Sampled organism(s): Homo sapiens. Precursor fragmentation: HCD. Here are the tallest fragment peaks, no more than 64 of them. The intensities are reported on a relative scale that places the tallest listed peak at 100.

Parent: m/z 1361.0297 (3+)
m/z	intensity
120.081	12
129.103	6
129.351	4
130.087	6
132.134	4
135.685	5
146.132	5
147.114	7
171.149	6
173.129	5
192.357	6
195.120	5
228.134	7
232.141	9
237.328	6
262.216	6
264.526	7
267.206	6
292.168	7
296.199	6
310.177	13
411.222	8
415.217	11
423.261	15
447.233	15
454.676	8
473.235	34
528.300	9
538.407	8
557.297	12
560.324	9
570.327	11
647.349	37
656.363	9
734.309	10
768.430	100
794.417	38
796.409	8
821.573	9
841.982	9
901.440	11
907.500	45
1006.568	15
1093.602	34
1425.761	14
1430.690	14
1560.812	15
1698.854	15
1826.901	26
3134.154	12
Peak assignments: 907.500 -> y8, 794.417 -> y7, 647.349 -> y6, 1093.602 -> y10, 1826.901 -> y18, 1698.854 -> y16, 1006.568 -> y9, 447.233 -> y4, 1425.761 -> y13, 120.081 -> immonium F, 415.217 -> VVDT internal, 560.324 -> y5, 232.141 -> y2, 292.168 -> PPP internal
Peptide matches:
  (ac)-GPDGKLLHSDAFPPPRVVDTLGAGDTFNASVIFSLSQGR, probability 90%
Formula: C182H282N50O57; Monoisotopic mass: 4080.0705 Da; Error: -0.8 ppm; Intensity explained: 41%; Source protein: Ketohexokinase (KHK, P50053); Residues: 234-272; Stretches of unproven order: G1-L21, G22-A23, G24-T26, F27-A29, S36-Q37, G38-R39